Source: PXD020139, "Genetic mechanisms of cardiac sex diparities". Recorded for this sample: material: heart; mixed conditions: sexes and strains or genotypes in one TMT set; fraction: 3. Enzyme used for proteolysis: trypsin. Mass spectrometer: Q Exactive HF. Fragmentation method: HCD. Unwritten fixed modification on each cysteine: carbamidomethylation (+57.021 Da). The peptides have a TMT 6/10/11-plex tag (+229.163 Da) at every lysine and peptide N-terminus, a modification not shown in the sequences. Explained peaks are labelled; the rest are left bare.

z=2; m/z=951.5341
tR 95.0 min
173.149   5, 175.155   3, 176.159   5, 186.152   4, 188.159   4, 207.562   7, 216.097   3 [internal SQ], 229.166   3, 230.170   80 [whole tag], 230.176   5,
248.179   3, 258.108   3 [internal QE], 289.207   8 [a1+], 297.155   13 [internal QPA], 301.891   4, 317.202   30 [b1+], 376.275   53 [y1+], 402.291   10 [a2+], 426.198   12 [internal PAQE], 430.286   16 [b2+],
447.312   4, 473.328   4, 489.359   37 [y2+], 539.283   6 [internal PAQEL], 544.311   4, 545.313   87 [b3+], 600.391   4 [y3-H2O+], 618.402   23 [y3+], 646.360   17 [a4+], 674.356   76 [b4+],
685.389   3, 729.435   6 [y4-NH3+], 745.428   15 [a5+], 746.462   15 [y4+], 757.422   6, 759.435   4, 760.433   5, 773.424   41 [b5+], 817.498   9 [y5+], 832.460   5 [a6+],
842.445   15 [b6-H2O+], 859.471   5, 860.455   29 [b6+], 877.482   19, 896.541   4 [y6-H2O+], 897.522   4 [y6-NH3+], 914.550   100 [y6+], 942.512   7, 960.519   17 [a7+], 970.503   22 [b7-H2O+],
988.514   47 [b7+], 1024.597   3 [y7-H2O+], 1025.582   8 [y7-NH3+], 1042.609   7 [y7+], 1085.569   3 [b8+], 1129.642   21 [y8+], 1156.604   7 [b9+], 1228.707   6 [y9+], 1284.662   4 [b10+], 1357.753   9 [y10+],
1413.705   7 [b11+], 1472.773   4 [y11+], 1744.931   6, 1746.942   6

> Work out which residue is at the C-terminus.
Lysine (K)

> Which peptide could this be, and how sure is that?
SLDEVSQPAQELK
Assignment confidence: 0.99

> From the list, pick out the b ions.
b1, b2, b3, b4, b5, b6, b7, b8, b9, b10 and b11.